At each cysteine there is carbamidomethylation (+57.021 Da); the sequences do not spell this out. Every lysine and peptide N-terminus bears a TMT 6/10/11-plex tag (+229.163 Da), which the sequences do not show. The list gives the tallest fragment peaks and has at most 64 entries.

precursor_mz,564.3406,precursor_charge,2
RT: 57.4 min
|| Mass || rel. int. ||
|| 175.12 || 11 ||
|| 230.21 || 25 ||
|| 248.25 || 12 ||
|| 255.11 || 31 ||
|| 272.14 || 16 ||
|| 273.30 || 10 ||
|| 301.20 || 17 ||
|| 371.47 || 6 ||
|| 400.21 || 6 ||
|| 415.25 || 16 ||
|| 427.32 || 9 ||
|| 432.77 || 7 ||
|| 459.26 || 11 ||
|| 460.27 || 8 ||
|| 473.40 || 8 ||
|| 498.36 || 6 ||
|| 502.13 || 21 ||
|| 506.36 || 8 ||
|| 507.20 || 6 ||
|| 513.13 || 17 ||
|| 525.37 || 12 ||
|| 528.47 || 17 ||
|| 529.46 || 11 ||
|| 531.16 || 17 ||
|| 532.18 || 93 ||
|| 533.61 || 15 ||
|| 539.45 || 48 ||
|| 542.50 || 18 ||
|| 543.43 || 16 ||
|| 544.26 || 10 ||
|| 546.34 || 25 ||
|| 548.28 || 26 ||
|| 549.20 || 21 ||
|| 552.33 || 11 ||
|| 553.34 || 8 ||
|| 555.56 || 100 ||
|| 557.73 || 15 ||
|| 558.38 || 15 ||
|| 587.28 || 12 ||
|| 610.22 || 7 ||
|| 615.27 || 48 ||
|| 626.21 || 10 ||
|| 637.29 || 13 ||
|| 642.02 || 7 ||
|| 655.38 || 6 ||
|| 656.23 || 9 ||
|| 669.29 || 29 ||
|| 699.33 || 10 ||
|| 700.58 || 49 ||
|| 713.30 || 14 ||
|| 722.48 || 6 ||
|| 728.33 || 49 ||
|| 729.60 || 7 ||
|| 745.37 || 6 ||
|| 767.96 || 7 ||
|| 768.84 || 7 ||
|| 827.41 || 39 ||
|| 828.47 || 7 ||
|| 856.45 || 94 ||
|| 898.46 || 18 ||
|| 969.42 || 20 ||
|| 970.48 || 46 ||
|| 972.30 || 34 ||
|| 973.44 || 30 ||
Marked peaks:
  175.12 y1
  272.14 y2
  301.20 b1
  400.21 y3
  415.25 b2
  502.13 b3
  513.13 y4
  555.56 prec-H2O²⁺
  587.28 a4
  615.27 b4
  626.21 y5
  713.30 y6
  728.33 b5
  827.41 y7
  856.45 b6
Suggested sequence: ANSIIQPR
Probability correct: 99%
PTMs: only the fixed ones
Calculated mass: 1126.6661 Da
Intensity explained: 36%
Bond coverage: 7 of 7
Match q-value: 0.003
From protein: Uncharacterized protein (PAPYR_4690, A0ABQ8UJJ0)
Protein's organism: Paratrimastix pyriformis
Measured neutral mass: 1126.667 Da
Cleavage: one end was not made by the enzyme
Order not shown by the fragments: none

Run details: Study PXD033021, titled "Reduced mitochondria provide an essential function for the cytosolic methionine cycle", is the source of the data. organism=Paratrimastix pyriformis. Recorded for this sample: material: cells; tmt channels: differential centrifugation subcellular fractions (LOPIT). Proteins were cut into peptides with trypsin. Run on Orbitrap Fusion, fragmented with CID. Low-resolution MS/MS; allow 0.5 m/z on fragment masses.